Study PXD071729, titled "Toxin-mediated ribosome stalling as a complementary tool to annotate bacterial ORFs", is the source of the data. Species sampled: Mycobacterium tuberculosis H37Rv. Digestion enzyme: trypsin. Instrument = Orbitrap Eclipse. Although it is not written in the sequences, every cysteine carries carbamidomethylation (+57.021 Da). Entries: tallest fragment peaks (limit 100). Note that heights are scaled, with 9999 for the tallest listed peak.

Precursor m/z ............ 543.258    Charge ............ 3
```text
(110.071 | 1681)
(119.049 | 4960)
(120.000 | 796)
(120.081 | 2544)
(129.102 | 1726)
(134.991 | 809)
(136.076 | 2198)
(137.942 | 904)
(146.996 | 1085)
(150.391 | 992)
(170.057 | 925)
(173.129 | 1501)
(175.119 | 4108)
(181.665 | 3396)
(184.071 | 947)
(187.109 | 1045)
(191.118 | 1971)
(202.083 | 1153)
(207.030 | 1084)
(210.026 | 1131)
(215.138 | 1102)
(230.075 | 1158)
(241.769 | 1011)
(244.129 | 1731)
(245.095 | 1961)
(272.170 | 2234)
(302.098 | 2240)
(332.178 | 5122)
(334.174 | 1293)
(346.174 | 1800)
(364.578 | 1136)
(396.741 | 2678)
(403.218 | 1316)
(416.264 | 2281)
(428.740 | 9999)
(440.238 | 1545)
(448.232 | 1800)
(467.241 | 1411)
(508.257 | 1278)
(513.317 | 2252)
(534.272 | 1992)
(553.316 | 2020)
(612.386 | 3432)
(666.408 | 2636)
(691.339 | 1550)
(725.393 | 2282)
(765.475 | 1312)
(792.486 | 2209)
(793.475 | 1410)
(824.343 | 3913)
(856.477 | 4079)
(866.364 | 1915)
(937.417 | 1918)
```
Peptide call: GRPGWHLECSAMAR (prob. 90%)
Modified residues: only the fixed ones | Elemental formula: C68H106N24O19S2 | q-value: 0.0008 | From protein: Cysteine--tRNA ligase (cysS, P9WFW1) | Species: Mycobacterium tuberculosis | Observed mass: 1626.752 Da | Residues whose order the peaks leave open: G1-H6, C9-S10, A11-A13
Matched peaks:
175.119  y(1)
824.343  y(7)
937.417  y(8)
346.174  b(6)^2
448.232  y(4)
110.071  imm. H
691.339  b(6)
467.241  b(8)^2